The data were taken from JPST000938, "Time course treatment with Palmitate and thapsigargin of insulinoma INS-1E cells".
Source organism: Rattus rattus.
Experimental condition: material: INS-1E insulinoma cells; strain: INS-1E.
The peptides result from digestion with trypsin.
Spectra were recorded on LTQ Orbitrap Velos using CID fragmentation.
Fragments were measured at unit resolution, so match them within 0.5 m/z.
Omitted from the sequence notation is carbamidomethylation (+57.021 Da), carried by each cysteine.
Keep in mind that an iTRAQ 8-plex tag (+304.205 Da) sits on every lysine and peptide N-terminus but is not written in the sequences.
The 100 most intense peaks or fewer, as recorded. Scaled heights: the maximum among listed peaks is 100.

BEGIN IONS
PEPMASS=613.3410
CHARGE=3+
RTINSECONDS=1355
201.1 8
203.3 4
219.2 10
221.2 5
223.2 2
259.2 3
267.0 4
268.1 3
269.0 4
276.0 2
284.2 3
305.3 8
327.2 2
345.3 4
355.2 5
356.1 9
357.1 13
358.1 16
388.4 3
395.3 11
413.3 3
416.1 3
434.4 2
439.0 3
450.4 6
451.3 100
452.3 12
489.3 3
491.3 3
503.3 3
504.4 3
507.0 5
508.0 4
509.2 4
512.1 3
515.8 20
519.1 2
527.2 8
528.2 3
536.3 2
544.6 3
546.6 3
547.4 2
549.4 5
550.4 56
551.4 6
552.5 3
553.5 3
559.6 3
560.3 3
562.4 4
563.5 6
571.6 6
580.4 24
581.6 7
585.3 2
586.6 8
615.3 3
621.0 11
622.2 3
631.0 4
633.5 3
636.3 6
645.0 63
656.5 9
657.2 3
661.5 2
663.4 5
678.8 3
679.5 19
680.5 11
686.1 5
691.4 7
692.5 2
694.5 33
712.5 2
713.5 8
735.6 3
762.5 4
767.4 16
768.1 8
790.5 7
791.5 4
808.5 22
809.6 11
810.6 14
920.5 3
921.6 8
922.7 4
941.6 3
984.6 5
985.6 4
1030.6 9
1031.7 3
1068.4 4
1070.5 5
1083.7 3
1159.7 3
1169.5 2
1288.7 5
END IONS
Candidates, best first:
#1 EFLHAQEEVK (confidence 90%)
PTMs: only the fixed ones
Formula: C69[13C]14H132N20[15N]2O24
Precursor mass error: -10.0 ppm
Backbone bonds with an ion: 4 of 9
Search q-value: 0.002
Protein: 26S proteasome regulatory subunit 6B (Psmc4, Q63570)
Position in protein: 71-80
Annotation: 451.3 is y1, 550.4 is y2, 679.5 is y3, 808.5 is y4, 1030.6 is b6, 515.8 is b6(2+), 1159.7 is b7, 580.4 is b7(2+), 1288.7 is b8, 645.0 is b8(2+), 661.5 is y3-H2O, 790.5 is y4-H2O, 553.5 is a2, 694.5 is b9(2+) or b3, 452.3 is y1 M+1, 551.4 is y2 M+1, 809.6 is y4 M+1, 1031.7 is b6 M+1